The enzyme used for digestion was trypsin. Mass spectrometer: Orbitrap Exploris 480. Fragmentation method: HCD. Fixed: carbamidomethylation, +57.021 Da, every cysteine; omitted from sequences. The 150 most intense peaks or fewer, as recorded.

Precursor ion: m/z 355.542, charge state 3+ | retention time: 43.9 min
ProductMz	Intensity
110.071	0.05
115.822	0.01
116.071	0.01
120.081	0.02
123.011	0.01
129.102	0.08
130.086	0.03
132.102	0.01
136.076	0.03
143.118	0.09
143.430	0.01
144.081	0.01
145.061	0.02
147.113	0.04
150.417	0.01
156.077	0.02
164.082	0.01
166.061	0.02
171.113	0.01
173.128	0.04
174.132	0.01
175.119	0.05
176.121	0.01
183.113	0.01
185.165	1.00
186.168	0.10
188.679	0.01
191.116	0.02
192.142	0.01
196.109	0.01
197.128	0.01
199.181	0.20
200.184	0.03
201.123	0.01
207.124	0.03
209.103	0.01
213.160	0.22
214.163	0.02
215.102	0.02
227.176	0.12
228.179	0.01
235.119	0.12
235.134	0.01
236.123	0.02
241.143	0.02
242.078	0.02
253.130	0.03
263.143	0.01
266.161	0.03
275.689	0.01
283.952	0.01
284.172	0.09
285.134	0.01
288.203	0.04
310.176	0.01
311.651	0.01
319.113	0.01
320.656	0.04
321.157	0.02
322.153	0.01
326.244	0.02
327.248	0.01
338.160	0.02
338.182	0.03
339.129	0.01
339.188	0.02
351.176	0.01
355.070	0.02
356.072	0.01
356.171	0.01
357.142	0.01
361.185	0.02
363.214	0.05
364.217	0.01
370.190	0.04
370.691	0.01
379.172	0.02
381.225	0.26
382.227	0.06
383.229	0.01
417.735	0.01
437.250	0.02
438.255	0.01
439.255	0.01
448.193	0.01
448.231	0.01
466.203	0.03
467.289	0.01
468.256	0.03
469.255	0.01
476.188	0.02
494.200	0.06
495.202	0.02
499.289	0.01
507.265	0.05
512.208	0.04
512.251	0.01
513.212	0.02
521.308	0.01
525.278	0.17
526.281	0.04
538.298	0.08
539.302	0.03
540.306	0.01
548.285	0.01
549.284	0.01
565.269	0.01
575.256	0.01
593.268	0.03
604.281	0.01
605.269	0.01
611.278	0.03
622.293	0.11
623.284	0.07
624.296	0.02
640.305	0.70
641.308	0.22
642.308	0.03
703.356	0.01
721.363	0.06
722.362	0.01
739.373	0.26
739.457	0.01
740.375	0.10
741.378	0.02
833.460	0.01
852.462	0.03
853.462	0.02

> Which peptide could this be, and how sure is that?
VILVN(deam)GSPHK - near certain

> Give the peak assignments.
imm. H	110.071
y1-H2O	129.102
y1-NH3	130.086
internal GS	145.061
y1	147.113
a2	185.165
a2 isotope	186.168
y3²⁺	191.116
internal IL-CO	199.181
internal IL-CO isotope	200.184
internal PH-CO	207.124
b2	213.160
b2 isotope	214.163
internal VN(deam)	215.102
internal IL	227.176
internal IL isotope	228.179
internal PH	235.119
internal PH isotope	236.123
y5²⁺	263.143
y2-H2O	266.161
y2	284.172
y6-H2O²⁺	311.651
y6²⁺	320.656
y6²⁺ isotope	321.157
internal SPH	322.153
b3	326.244
b3 isotope	327.248
internal N(deam)GSP	357.142
y7-H2O²⁺	361.185
y3-H2O	363.214
y3-H2O isotope	364.217
y7²⁺	370.190
y7²⁺ isotope	370.691
internal GSPH	379.172
y3	381.225
y3 isotope	382.227
y3 2nd isotope	383.229
y4	468.256
y5-H2O	507.265
y5	525.278
y5 isotope	526.281
y6-H2O	622.293
y6-NH3	623.284
y6	640.305
y6 isotope	641.308
y6 2nd isotope	642.308
y7-H2O	721.363
y7-H2O isotope	722.362
y7	739.373
y7 isotope	740.375
y7 2nd isotope	741.378
y8	852.462
y8 isotope	853.462

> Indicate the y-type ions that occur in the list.
y1, y2, y3, y4, y5, y6, y7 and y8.

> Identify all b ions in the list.
b2 and b3.

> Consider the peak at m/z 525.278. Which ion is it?
Ion y5 is the peak at m/z 525.278: the last 5 residues (GSPHK), charge 1+.